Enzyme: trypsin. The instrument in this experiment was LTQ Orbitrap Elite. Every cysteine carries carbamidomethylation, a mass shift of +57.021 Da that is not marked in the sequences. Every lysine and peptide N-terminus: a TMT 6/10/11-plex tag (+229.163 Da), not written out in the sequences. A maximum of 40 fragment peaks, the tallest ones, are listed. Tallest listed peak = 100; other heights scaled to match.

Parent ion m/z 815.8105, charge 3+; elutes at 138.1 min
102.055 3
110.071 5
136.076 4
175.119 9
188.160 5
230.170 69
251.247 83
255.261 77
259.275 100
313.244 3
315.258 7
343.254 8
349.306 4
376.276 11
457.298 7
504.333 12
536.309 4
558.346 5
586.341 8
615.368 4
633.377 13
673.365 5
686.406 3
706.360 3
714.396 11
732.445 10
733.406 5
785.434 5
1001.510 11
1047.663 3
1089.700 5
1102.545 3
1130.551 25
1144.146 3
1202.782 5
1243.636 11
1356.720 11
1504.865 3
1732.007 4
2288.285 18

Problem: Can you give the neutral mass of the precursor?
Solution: Neutral mass: 2444.410 Da; formula: (m/z − 1.00728) × 3.

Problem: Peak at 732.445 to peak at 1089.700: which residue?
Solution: Observed 357.255, residue mass 357.258, matched to lysine (K) with a TMT 6/10/11-plex tag.

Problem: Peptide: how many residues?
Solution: The peptide has 15 residues.

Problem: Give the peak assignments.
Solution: imm. E (102.055) | intact tag (230.170) | a1 (315.258) | b1 (343.254) | y1 (376.276) | b2 (457.298) | y2 (504.333) | a3 (558.346) | b3 (586.341) | y3-H2O (615.368) | y3 (633.377) | a4 (686.406) | b4 (714.396) | y4 (732.445) | b5 (785.434) | b7 (1001.510) | y5 (1089.700) | b8 (1130.551) | y6 (1202.782) | b9 (1243.636) | b10 (1356.720)

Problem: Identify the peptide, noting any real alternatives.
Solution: LNEQASEEILKVEQK, probability 0.99

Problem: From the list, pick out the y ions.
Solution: y1, y2, y3, y4, y5 and y6.